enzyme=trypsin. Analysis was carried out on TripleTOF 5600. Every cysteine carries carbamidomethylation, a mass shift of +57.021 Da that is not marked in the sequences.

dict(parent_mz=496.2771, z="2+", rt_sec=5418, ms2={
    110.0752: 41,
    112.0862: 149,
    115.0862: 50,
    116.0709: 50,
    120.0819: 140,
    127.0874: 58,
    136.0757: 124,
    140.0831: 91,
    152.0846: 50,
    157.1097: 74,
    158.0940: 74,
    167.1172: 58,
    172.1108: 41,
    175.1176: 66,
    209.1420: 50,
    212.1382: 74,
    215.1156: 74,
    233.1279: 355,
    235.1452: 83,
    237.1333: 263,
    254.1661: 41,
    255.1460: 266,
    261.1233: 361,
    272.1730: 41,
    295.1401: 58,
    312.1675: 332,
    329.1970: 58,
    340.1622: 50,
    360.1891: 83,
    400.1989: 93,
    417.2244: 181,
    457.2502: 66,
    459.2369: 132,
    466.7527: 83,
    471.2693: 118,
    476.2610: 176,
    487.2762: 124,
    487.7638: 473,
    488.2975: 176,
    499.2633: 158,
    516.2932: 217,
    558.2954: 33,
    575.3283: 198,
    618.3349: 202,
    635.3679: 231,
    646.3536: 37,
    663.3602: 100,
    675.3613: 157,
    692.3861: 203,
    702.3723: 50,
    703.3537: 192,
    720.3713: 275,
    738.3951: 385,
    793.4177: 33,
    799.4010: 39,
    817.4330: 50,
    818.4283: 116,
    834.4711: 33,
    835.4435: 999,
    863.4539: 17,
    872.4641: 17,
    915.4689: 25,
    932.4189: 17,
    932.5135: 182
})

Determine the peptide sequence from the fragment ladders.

The 2+ precursor ion, m/z 496.2771, has neutral mass 990.540 Da.

y ions in order from the C-terminus, measured from water plus a proton (19.018):
y1 175.1176: +156.0998 = R
y2 272.1730: +97.0554 = P
y3 329.1970: +57.0240 = G
y4 476.2610: +147.0640 = F
y5 575.3283: +99.0673 = V
y6 738.3951: +163.0668 = Y
y7 835.4435: +97.0484 = P
Last y ion to whole peptide (MH+): 156.10 = R

b series, read from the N-terminus, starting from a proton (1.007):
b? 417.2244: +416.2171 = a gap (residues unknown)
b? 516.2932: +99.0688 = V
b? 663.3602: +147.0670 = F
b? 817.4330: +154.0728 = a gap that could be G + P
Whole peptide (MH+, less water) minus the last b ion: 156.10 = R

We match the spectrum to RPYVFGPR, calculated mass 990.540 Da.

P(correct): 0.99
Fragment matches:
mz,ion
175.1176,y1
272.1730,y2
329.1970,y3
476.2610,y4
575.3283,y5
738.3951,y6
835.4435,y7
417.2244,b3
516.2932,b4
663.3602,b5
817.4330,b7
157.1097,y1-H2O
158.0940,y1-NH3
255.1460,y2-NH3
312.1675,y3-NH3
459.2369,y4-NH3
558.2954,y5-NH3
818.4283,y7-NH3
237.1333,b2-NH3
400.1989,b3-NH3
499.2633,b4-NH3
702.3723,b6-H2O
703.3537,b6-NH3
488.2975,a4
635.3679,a5
487.2762,parent-H2O++
487.7638,parent-NH3++
233.1279,internal PY-CO
261.1233,internal PY
360.1891,internal PYV
112.0862,imm(R-NH3)
120.0819,imm(F)
136.0757,imm(Y)